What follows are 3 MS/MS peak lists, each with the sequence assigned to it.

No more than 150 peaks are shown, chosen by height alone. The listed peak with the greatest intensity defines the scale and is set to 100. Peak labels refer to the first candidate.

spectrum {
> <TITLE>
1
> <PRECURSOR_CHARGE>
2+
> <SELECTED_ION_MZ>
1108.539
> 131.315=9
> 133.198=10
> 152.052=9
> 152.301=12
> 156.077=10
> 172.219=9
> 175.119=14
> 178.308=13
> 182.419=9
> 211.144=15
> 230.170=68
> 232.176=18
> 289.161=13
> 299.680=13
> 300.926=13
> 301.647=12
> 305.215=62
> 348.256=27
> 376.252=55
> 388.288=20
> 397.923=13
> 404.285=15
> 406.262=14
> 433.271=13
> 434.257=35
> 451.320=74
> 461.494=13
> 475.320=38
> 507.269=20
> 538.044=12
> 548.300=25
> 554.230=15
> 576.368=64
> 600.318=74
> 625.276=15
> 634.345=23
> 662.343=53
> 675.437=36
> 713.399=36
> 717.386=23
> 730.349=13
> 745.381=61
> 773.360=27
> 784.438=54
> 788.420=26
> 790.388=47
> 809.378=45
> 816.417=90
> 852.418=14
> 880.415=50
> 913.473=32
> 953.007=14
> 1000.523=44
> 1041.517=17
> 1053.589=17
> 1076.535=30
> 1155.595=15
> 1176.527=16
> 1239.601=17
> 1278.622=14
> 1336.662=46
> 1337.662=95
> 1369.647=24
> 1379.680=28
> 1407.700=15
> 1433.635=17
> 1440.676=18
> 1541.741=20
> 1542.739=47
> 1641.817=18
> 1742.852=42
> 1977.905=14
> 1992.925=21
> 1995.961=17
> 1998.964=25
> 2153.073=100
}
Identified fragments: 451.320 y1, 600.318 y2, 713.399 y3, 784.438 y4, 913.473 y5, 1076.535 y6, 1239.601 y7, 1336.662 y8, 1407.700 y9, 434.257 b1, 548.300 b2, 662.343 b3, 809.378 b4, 880.415 b5, 745.381 b4-CH4SO, 816.417 b5-CH4SO, 406.262 a1, 634.345 a3, 852.418 a5, 305.215 tag ion
Sequence: [+304.2071]-ENNM[+15.9949]APYYEALC[+45.9877]K[+304.2071] (prob. 90%)
Protein's organism: Mus musculus

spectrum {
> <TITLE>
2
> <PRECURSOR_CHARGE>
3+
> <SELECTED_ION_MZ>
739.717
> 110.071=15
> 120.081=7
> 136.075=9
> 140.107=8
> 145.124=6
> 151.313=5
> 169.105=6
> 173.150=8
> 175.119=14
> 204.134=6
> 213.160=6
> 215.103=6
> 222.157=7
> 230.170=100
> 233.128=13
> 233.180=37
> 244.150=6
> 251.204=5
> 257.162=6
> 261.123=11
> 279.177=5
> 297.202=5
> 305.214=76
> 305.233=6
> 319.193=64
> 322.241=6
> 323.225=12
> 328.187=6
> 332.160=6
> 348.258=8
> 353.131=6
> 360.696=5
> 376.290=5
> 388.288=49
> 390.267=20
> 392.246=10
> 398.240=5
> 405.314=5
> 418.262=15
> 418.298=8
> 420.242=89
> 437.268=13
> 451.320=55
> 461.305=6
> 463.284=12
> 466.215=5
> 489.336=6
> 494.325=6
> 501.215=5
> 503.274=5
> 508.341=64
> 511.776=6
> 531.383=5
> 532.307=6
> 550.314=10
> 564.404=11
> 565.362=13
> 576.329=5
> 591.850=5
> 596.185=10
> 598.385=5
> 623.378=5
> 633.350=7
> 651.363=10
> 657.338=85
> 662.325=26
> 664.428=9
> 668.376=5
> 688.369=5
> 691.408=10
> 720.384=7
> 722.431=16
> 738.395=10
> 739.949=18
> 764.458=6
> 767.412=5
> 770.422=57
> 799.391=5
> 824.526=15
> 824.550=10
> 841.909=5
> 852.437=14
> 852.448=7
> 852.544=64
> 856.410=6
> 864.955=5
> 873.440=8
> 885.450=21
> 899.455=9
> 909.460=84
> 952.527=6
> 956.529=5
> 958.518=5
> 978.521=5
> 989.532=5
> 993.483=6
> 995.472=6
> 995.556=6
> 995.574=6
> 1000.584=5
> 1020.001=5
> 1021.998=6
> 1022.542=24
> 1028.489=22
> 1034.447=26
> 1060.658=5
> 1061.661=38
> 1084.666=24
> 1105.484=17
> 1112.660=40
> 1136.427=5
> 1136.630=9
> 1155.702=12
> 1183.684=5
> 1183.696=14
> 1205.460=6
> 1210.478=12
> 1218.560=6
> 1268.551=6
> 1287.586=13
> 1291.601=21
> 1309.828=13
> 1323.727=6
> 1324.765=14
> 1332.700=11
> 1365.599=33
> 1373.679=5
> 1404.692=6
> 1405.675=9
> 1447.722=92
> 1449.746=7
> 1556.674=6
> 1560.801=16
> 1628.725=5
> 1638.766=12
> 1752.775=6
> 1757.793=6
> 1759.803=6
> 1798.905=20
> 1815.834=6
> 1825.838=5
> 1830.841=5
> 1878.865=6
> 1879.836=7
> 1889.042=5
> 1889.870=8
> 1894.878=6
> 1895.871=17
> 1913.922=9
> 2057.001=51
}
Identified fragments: 451.320 y1, 508.341 y2, 657.338 y3, 770.422 y4, 885.450 y5, 1034.447 y6, 1105.484 y7, 1268.551 y8, 1365.599 y9, 899.455 y10^2, 420.242 b1, 852.544 b2, 1112.660 b4, 1183.696 b5, 1332.700 b6, 1447.722 b7, 1560.801 b8, 418.262 b2-NH3^2, 392.246 a1, 824.550 a2, 1084.666 a4, 1155.702 a5, 332.160 PYA internal, 596.185 PYAC[+45.9877]D internal, 764.458 K[+304.2071]PYA internal, 136.075 imm Y, 305.214 tag ion
Sequence: [+304.2071]-DK[+304.2071]PYAC[+45.9877]DIC[+45.9877]GK[+304.2071] (prob. 90%)
Protein's organism: Mus musculus

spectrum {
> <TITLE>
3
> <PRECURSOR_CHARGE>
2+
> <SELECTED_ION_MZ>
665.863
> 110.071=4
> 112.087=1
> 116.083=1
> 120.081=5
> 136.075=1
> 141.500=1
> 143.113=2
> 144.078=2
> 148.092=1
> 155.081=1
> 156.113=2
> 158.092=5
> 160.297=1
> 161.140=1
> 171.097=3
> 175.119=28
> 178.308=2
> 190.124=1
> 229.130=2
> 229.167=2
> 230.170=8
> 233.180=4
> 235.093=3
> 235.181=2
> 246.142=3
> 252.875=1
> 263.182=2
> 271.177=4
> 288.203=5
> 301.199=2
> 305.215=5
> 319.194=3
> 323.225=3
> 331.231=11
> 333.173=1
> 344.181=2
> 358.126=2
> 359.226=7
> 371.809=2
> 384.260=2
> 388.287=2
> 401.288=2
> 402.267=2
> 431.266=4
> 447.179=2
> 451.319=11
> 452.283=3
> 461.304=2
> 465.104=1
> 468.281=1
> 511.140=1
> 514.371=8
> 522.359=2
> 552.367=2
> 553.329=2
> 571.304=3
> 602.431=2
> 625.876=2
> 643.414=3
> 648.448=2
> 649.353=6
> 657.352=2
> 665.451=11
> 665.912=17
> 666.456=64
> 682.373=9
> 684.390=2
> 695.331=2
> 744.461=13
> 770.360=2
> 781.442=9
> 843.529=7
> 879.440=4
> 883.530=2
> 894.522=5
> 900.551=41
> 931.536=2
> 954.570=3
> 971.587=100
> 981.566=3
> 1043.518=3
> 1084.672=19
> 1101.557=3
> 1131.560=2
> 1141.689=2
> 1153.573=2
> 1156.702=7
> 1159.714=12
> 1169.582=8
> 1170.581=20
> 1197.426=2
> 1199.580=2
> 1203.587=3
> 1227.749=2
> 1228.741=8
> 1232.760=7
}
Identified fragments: 175.119 y1, 288.203 y2, 649.353 y5, 879.440 y7, 452.283 b1, 553.329 b2, 682.373 b3, 781.442 b4, 894.522 b5, 1043.518 b6, 158.092 y1-NH3, 271.177 y2-NH3, 657.352 parent-NH3^2, 112.087 imm R-NH3, 120.081 imm F, 305.215 tag ion
Sequence: [+304.2071]-FTEVLC[+45.9877]LR (prob. 90%)
Protein's organism: Mus musculus

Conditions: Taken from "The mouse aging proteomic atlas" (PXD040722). Sample source (organism): Mus musculus. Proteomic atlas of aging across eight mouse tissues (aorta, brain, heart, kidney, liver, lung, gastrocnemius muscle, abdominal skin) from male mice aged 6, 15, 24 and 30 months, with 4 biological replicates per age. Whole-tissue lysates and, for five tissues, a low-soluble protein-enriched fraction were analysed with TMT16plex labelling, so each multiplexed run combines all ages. Proteins were subjected to digestion with trypsin. Run on Orbitrap Fusion Lumos.